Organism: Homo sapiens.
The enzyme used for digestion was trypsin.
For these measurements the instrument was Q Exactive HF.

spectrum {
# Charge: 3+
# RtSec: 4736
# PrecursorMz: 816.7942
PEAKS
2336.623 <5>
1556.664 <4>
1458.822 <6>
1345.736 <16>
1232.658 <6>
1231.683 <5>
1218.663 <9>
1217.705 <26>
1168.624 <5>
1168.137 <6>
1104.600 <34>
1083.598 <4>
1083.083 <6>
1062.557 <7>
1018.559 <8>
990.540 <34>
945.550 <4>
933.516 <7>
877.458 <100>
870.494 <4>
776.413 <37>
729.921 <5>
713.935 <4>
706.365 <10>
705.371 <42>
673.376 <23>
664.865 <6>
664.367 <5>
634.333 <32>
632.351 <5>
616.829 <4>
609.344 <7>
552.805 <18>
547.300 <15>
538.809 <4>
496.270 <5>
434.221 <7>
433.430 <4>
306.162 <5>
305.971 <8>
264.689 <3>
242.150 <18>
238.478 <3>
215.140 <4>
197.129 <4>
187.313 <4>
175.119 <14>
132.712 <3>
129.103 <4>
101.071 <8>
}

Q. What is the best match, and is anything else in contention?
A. IGLETSLRYAIQLITAASLVC(+57.02)R (0.99)

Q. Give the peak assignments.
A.
  175.119 y1
  434.221 y3
  547.300 y4
  634.333 y5
  705.371 y6
  776.413 y7
  877.458 y8
  990.540 y9
  1231.683 y11
  1018.559 y18^2+
  1083.083 y19^2+
  1168.137 y21^2+
  870.494 b8
  1104.600 b10
  552.805 b10^2+
  1217.705 b11
  609.344 b11^2+
  1345.736 b12
  673.376 b12^2+
  1458.822 b13
  729.921 b13^2+
  496.270 b5-H2O
  664.367 b12-H2O^2+
  664.865 b12-NH3^2+
  197.129 int. IT-H2O
  215.140 int. IT
  242.150 int. IQ
  101.071 imm. Q